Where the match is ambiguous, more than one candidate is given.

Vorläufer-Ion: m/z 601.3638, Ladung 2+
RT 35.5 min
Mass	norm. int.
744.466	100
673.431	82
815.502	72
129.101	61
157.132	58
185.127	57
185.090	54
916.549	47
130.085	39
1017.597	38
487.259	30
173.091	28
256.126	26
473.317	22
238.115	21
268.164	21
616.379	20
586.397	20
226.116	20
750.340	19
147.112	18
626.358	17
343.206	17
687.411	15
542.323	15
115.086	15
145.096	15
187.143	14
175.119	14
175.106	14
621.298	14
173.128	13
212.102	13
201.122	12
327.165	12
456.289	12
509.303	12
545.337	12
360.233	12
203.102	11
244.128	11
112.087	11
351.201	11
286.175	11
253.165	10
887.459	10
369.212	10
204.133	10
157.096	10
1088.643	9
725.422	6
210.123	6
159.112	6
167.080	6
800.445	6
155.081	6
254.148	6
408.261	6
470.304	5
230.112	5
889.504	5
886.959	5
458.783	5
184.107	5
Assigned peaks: 147.112 [y1+], 204.133 [y2+], 360.233 [y3+], 473.317 [y4+], 586.397 [y5+], 673.431 [y6+], 744.466 [y7+], 815.502 [y8+], 408.261 [y8++], 916.549 [y9+], 458.783 [y9++], 1017.597 [y10+], 509.303 [y10++], 1088.643 [y11+], 185.127 [b2+], 286.175 [b3+], 129.101 [y1-H2O+], 130.085 [y1-NH3+], 343.206 [y3-NH3+], 456.289 [y4-NH3+], 268.164 [b3-H2O+], 369.212 [b4-H2O+], 157.132 [a2+], 145.096 [internal AT-CO], 155.081 [internal AT-H2O], 173.091 [internal AT], 173.128 [internal SI-CO], 175.106 [internal TT-CO], 185.090 [internal TT-H2O], 201.122 [internal SI], 203.102 [internal TT], 212.102 [internal AAS-H2O], 226.116 [internal TAA-H2O], 230.112 [internal AAS], 244.128 [internal TAA], 470.304 [internal SILR], 112.087 [immonium R-NH3]
Matches:
  LATTAASILRGK, probability 99%
PTMs: none
Elemental formula: C52H96N16O16
Theoretical neutral mass: 1200.7190 Da
Share of listed intensity explained: 74%
Bonds covered: 11 of 11
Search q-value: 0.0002
Organism: Streptomyces coelicolor
Order not shown by the fragments: none

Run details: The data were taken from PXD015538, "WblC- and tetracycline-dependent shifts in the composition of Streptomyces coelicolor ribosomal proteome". The specimen is from Streptomyces coelicolor A3(2). Proteins were digested with trypsin. Data were collected with HCD fragmentation on Q Exactive.